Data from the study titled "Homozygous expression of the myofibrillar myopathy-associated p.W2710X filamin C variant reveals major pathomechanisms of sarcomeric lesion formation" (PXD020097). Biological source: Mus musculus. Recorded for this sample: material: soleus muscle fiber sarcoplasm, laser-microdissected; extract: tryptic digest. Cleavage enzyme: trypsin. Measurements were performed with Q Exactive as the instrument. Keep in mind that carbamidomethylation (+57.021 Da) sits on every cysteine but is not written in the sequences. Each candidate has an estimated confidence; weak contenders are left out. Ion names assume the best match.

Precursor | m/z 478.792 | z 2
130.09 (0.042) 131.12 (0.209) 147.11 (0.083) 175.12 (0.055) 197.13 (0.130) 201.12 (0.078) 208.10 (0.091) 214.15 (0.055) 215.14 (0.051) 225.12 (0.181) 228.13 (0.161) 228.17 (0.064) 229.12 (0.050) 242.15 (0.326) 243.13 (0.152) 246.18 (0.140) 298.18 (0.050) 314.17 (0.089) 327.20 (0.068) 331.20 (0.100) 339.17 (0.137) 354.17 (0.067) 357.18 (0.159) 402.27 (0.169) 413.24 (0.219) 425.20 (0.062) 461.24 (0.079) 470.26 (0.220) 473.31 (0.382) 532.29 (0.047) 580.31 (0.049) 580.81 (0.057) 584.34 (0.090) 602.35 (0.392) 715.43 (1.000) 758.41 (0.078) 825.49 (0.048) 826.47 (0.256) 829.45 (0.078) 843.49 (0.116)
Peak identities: y1 = 147.11, y2 = 246.18, y3 = 402.27, y4 = 473.31, y5 = 602.35, y6 = 715.43, y7 = 843.49, b2 = 242.15, y1-NH3 = 130.09, y2-H2O = 228.17, y5-H2O = 584.34, y7-H2O = 825.49, y7-NH3 = 826.47, y7-H2O²⁺ = 413.24, b2-NH3 = 225.12, a2 = 214.15, internal LE-CO = 215.14, internal AK[Formyl] = 228.13, internal LE = 243.13, internal LEA = 314.17, internal AK[Formyl]V = 327.20, internal EAK[Formyl]-H2O = 339.17, internal EAK[Formyl] = 357.18, internal LEAK[Formyl] = 470.26
Rank 1: IQLEAK[Formyl]VK
Probability correct: 0.90
Explained intensity: 78%
Bond coverage: 7 of 7
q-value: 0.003
Precursor neutral mass: 955.569 Da